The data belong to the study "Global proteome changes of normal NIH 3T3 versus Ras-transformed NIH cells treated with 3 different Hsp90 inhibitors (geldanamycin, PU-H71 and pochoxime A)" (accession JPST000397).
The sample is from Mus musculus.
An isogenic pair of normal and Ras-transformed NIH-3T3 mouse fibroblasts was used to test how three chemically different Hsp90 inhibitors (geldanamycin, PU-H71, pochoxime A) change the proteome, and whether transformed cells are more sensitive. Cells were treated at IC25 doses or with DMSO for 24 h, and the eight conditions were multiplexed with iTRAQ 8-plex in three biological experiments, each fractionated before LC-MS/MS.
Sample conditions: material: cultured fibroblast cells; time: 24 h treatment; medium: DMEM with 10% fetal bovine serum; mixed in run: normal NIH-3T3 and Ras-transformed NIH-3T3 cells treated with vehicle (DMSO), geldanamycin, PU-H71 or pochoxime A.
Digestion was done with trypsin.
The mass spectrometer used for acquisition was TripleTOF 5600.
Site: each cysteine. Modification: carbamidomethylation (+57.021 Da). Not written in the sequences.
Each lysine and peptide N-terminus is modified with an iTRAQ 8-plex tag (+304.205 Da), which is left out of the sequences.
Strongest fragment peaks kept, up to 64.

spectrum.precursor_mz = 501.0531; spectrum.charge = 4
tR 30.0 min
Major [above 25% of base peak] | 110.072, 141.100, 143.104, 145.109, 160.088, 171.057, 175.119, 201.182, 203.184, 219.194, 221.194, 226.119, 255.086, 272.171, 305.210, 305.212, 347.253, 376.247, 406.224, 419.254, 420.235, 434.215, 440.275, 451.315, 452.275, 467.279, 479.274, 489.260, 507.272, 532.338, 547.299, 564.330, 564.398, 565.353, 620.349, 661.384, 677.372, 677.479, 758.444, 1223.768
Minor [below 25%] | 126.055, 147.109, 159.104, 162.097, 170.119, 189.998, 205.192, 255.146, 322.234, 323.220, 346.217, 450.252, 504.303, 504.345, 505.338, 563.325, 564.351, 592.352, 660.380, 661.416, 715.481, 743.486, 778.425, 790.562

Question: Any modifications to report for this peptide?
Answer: None.

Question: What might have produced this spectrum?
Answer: DSLGTPGAAHLIIK
P(correct): 0.99

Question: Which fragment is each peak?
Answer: {"110.072": "imm H", "226.119": "PGA internal", "305.210": "whole tag", "346.217": "y11 4+", "376.247": "y8 3+", "420.235": "b1", "434.215": "PGAAH internal", "451.315": "y1", "479.274": "a2", "489.260": "b2-H2O", "507.272": "b2", "564.398": "y2", "592.352": "a3", "620.349": "b3", "677.372": "b4", "677.479": "y3", "778.425": "b5", "790.562": "y4", "1223.768": "y9"}